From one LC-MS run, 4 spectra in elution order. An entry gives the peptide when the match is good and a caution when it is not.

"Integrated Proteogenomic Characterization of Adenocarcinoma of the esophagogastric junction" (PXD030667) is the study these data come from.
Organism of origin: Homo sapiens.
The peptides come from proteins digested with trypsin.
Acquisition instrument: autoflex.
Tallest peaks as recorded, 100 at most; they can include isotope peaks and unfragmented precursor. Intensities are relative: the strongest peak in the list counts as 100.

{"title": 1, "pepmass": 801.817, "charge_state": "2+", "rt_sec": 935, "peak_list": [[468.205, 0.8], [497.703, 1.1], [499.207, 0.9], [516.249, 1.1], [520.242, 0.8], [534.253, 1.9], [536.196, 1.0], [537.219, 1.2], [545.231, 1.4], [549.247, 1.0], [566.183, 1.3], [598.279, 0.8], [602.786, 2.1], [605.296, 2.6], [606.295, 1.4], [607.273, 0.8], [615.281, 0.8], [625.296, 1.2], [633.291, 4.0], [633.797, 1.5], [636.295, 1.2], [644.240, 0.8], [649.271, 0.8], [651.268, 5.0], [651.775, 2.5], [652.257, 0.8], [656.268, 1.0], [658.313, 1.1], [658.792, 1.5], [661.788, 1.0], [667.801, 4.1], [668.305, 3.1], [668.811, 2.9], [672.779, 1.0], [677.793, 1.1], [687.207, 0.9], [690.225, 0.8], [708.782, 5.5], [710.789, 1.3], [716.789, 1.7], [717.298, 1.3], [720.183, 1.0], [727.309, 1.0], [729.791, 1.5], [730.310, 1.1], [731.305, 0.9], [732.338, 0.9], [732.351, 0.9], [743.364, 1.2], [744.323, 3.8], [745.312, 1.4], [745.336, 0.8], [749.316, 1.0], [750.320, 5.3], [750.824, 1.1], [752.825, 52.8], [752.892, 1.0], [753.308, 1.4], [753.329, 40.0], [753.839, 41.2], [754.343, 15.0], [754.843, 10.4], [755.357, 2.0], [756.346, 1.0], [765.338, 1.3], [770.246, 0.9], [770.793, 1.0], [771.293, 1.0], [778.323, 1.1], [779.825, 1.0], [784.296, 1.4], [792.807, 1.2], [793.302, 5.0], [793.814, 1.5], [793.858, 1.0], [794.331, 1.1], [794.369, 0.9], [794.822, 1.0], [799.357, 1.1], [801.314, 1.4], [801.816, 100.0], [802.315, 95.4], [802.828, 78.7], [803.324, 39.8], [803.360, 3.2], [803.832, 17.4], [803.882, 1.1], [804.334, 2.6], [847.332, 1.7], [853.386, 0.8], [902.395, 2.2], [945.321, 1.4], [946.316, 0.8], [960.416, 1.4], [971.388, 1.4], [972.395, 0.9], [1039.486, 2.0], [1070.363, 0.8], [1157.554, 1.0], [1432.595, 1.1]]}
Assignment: ADDSRIS(ph)EDETER (favoured)
Annotation:
516.249  y4-18
534.253  y4
545.231  b5
649.271  y5
651.268  y10^2+
651.775  y10^2+ isotope
658.313  b6
708.782  y11^2+
752.825  parent-98^2+
753.329  parent-98^2+ isotope
778.323  y6
792.807  parent-18^2+
793.302  parent-17^2+
801.816  parent^2+
802.315  parent^2+ isotope
847.332  y7-98
945.321  y7
946.316  y7 isotope
960.416  y8-98
971.388  b9-98
972.395  b9-98 isotope

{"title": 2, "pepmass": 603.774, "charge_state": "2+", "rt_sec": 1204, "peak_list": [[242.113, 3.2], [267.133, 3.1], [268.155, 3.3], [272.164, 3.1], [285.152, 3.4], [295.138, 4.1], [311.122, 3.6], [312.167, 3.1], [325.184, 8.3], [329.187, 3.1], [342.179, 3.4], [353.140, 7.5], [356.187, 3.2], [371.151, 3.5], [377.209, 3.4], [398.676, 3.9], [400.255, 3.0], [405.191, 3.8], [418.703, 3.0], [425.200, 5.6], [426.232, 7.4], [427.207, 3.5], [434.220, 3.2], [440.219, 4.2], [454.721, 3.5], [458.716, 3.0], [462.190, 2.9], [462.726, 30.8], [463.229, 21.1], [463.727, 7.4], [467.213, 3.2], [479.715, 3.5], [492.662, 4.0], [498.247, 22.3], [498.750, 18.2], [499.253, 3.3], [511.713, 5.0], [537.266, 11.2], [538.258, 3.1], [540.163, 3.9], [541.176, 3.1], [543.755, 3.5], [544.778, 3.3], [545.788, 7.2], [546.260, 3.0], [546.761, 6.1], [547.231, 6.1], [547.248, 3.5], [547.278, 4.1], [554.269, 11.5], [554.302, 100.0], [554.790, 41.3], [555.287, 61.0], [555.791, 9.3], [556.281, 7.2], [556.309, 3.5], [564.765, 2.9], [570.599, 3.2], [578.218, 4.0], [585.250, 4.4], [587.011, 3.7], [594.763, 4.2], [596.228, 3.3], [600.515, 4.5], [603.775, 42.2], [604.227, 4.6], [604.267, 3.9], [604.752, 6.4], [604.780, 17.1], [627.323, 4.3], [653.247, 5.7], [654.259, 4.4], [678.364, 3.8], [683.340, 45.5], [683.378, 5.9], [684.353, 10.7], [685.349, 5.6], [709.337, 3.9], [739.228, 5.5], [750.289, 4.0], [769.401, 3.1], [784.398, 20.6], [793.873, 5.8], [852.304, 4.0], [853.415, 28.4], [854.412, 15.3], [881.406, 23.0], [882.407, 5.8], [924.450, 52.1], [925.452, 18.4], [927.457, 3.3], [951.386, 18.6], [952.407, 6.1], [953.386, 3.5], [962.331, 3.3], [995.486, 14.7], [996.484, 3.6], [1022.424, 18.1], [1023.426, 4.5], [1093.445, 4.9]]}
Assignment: LAAS(ph)TEPQGPR (secure)
Monoisotopic mass: 1205.5442 Da; Order taken from the database: P10-R11
Annotation:
272.164  y2
312.167  y3-17
325.184  b4-98
329.187  y3
342.179  y6^2+
426.232  b5-98
427.207  y8-98^2+
440.219  y4-17
462.726  y9-98^2+
463.229  y9-98^2+ isotope
463.727  y9-98^2+ 2nd isotope
498.247  y10-98^2+
498.750  y10-98^2+ isotope
499.253  y10-98^2+ 2nd isotope
511.713  y9^2+
537.266  y5-17
547.231  y10^2+
554.302  y5
554.790  parent-98^2+
594.763  parent-18^2+
603.775  parent^2+
653.247  b6
683.340  y6
750.289  b7
784.398  y7
853.415  y8-98
854.412  y8-98 isotope
924.450  y9-98
925.452  y9-98 isotope
951.386  y8
995.486  y10-98
996.484  y10-98 isotope
1022.424  y9
1023.426  y9 isotope
1093.445  y10

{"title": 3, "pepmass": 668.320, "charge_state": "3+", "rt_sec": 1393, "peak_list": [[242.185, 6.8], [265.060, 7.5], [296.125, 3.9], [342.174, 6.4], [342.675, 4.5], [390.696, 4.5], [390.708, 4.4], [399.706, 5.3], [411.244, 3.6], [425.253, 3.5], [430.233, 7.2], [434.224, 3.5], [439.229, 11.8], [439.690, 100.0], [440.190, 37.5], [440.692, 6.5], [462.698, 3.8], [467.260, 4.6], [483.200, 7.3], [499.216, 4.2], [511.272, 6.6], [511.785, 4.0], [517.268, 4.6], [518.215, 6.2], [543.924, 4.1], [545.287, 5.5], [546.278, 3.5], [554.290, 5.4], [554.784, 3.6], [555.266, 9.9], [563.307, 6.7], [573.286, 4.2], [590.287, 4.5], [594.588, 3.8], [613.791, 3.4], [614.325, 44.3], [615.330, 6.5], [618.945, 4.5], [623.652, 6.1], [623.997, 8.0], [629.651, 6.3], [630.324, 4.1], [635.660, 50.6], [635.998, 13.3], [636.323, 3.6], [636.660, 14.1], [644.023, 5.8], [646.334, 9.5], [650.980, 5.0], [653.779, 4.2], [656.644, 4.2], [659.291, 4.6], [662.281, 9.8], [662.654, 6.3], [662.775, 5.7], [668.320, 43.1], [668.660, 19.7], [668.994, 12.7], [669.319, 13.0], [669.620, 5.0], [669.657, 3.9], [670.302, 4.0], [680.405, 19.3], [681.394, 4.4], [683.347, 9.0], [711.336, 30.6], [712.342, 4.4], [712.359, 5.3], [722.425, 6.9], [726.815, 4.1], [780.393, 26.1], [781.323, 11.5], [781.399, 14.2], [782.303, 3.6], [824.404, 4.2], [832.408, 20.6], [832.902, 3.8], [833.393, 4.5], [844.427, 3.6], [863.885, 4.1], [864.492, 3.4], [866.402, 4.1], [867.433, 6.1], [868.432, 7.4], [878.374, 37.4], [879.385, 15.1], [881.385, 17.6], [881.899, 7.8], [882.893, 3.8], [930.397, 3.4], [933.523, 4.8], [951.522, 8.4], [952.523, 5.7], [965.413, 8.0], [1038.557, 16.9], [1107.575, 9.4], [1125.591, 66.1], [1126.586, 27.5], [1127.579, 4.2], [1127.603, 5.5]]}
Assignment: LKPGGVGAPSSSSPS(ph)PSPSAR (secure)
Monoisotopic mass: 2001.9521 Da; Order taken from the database: L1-K2, P3-A8, P9-S10, P18-R21
Annotation:
242.185  b2
265.060  internal PS(ph)
342.174  y7-98^2+
342.675  y7-98^2+ isotope
390.708  y8-98^2+
430.233  y4
434.224  y9-98^2+
439.229  internal PGGVGA
439.690  y8^2+
440.190  y8^2+ isotope
440.692  y8^2+ 2nd isotope
467.260  b11-18^2+
483.200  y9^2+
511.272  b12-17^2+
517.268  y5
518.215  y10-17^2+
554.290  b13-18^2+
554.784  b13-17^2+
563.307  b13^2+
614.325  y6
615.330  y6 isotope
635.660  parent-98^3+
635.998  parent-98^3+ isotope
646.334  b15-98^2+
653.779  y13-17^2+
662.281  y13^2+
662.654  parent-17^3+
668.320  parent^3+
668.660  parent^3+ isotope
668.994  parent^3+ 2nd isotope
680.405  b8
683.347  y7-98
780.393  y8-98
781.323  y7
781.399  y8-98 isotope
832.408  y19-98^2+
832.902  y19-98^2+ isotope
864.492  b10
867.433  y9-98
878.374  y8
879.385  y8 isotope
881.385  y19^2+
933.523  b11-18
951.522  b11
952.523  b11 isotope
965.413  y9
1038.557  b12
1107.575  b13-18
1125.591  b13
1126.586  b13 isotope

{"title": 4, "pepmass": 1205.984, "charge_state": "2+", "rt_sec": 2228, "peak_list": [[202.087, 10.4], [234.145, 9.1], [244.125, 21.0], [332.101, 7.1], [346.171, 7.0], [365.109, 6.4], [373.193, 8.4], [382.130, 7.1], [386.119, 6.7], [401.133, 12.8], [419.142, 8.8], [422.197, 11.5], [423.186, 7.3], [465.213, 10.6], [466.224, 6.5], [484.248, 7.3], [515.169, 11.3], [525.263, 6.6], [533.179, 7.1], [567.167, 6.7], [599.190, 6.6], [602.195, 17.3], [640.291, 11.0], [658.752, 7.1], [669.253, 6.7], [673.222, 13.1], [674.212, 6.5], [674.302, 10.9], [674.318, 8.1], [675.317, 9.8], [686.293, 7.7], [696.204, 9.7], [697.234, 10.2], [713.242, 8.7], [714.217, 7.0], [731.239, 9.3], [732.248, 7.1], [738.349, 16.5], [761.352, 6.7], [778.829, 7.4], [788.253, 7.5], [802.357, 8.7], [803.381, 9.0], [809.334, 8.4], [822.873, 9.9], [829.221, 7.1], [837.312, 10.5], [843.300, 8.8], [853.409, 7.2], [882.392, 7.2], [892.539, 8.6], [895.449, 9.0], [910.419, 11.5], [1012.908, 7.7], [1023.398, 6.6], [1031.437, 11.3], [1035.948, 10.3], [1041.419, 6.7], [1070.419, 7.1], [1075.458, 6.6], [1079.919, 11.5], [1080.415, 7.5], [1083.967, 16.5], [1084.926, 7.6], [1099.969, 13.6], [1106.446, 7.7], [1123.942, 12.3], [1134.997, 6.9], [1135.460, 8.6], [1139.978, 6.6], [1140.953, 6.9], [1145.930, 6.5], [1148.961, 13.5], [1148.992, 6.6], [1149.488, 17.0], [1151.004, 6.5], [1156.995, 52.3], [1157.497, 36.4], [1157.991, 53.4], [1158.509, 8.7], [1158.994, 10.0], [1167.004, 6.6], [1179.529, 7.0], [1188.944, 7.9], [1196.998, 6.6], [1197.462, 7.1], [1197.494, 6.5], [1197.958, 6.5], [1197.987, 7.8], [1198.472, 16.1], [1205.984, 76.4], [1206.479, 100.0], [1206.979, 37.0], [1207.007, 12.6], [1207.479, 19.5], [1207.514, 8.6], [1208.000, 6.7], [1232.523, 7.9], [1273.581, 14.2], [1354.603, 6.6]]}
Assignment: DKS(ph)FDDEESVDGNRPSSAASAF (outside chance) / DKSFDDEES(ph)VDGNRPSSAASAF (outside chance)
Too few site-determining ions to place the modification firmly.
Annotation (first sequence):
244.125  b2
466.224  y5
640.291  y7
673.222  b5
674.318  y14-18^2+
788.253  b6
1139.978  y21-17^2+
1156.995  parent-98^2+
1157.497  parent-98^2+ isotope
1157.991  parent-98^2+ 2nd isotope
1179.529  y12
1196.998  parent-18^2+
1197.462  parent-17^2+
1197.494  parent-18^2+ isotope
1197.958  parent-17^2+ isotope
1197.987  parent-18^2+ 2nd isotope
1205.984  parent^2+
1206.479  parent^2+ isotope
1206.979  parent^2+ 2nd isotope
1207.479  parent^2+ 3rd isotope